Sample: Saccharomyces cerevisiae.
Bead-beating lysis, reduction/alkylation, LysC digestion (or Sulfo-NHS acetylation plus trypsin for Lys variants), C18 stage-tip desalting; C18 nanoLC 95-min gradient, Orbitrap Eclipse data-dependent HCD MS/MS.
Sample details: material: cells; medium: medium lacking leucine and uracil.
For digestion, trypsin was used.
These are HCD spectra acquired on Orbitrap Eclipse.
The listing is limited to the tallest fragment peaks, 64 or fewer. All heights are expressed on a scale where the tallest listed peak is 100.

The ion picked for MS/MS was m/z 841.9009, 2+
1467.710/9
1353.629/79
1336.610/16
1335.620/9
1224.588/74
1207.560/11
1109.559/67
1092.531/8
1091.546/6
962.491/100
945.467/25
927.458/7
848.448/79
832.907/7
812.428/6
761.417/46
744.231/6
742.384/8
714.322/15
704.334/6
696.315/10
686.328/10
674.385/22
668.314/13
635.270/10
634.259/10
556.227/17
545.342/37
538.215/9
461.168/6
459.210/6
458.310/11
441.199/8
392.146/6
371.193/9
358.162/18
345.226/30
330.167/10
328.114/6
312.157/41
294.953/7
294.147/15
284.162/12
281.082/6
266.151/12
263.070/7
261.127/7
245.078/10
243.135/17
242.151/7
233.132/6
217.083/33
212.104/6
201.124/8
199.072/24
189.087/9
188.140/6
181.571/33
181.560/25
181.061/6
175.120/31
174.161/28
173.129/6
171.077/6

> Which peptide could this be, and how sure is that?
ESIEDFNSSESIK[Acetyl]R
Assignment confidence: 99%

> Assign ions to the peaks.
175.12 -> y1 | 345.23 -> y2 | 458.31 -> y3 | 545.34 -> y4 | 674.39 -> y5 | 761.42 -> y6 | 848.45 -> y7 | 962.49 -> y8 | 1109.56 -> y9 | 1224.59 -> y10 | 1353.63 -> y11 | 217.08 -> b2 | 330.17 -> b3 | 459.21 -> b4 | 945.47 -> y8-NH3 | 1091.55 -> y9-H2O | 1092.53 -> y9-NH3 | 1207.56 -> y10-NH3 | 1335.62 -> y11-H2O | 1336.61 -> y11-NH3 | 668.31 -> y11-H2O++ | 199.07 -> b2-H2O | 312.16 -> b3-H2O | 441.20 -> b4-H2O | 556.23 -> b5-H2O | 189.09 -> a2 | 173.13 -> int(SI-CO) | 201.12 -> int(SI) | 243.14 -> int(IE) | 245.08 -> int(ED) | 358.16 -> int(IED) | 392.15 -> int(EDF)